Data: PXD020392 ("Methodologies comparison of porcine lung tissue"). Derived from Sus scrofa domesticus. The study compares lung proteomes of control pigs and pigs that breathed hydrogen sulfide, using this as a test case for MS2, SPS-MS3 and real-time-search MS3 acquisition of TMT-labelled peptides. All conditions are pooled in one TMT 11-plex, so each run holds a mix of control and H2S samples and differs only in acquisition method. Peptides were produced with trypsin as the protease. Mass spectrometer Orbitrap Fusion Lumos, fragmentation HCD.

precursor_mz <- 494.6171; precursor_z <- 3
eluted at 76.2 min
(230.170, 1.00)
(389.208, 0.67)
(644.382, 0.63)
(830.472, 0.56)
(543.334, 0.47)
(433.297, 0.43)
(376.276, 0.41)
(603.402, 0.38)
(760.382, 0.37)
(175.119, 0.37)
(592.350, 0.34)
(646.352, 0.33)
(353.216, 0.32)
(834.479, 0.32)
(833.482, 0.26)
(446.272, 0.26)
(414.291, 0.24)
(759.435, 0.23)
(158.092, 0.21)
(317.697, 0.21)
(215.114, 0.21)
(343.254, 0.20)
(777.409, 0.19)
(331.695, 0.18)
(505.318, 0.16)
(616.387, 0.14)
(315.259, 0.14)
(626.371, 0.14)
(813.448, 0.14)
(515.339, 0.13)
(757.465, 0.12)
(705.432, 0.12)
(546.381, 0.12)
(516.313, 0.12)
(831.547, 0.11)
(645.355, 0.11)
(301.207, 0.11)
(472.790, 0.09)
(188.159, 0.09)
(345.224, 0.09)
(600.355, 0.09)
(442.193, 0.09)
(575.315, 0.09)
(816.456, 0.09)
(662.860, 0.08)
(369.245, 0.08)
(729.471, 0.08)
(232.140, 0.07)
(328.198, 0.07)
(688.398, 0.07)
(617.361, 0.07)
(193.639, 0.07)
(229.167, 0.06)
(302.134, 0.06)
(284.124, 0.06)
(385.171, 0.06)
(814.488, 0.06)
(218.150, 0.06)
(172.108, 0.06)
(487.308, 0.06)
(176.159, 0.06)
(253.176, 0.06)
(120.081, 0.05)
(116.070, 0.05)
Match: [TMT6plex]-RFEDISEK[TMT6plex] (very high)
Mods: a TMT 6/10/11-plex tag on the N-terminus and a TMT 6/10/11-plex tag on K8; Formula: C60[13C]8H110N14[15N]2O20; Error: +0.2 ppm; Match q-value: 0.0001; Measured neutral mass: 1480.829 Da
Peak assignments: {"120.081": "imm(F)", "193.639": "b1 2+", "230.170": "tag ion", "331.695": "b3 2+", "376.276": "y1", "389.208": "b4 2+", "487.308": "y2-H2O", "505.318": "y2", "516.313": "b2-NH3", "592.350": "y3", "645.355": "b3-NH3", "705.432": "y4", "760.382": "b4-NH3", "777.409": "b4"}